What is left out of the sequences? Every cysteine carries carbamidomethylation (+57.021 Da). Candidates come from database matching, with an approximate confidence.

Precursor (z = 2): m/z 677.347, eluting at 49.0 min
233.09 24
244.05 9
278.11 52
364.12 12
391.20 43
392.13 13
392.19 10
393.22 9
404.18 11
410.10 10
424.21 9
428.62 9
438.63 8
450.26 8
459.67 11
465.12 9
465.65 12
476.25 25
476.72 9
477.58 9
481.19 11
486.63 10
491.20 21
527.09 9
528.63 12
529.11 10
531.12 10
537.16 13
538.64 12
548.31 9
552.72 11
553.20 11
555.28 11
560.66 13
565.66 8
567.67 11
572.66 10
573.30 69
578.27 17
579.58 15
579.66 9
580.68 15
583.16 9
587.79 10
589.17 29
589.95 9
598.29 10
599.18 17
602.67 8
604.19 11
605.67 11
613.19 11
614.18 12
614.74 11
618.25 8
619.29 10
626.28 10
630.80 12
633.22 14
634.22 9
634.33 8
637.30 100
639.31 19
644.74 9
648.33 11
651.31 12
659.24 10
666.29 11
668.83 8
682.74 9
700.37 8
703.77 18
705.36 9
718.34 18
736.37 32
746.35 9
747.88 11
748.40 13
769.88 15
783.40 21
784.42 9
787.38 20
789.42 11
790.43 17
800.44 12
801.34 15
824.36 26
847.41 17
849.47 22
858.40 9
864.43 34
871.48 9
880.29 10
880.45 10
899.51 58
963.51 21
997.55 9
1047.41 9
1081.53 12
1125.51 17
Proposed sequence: YNIVQVPM(ox)M(ox)VK - confident, 99%
PTMs: oxidation on M8 and oxidation on M9
Theoretical neutral mass: 1352.6832 Da
Bonds covered: 6 of 10
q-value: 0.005
Order not fixed by the main ion series: Y1-N2, P7-M8, M9-K11
Peak annotations: 278.11: b2; 391.20: b3; 392.13: int(PM(ox)M(ox)); 393.22: y3; 476.25: y4-CH4SO; 491.20: int(VPM(ox)M(ox)); 573.30: y5-CH4SO; 637.30: y5; 668.83: p-NH3++; 700.37: b6-NH3; 736.37: y6; 847.41: y7-NH3; 864.43: y7; 963.51: y8

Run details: The protease here was trypsin. The mass spectrometer was timsTOF Pro.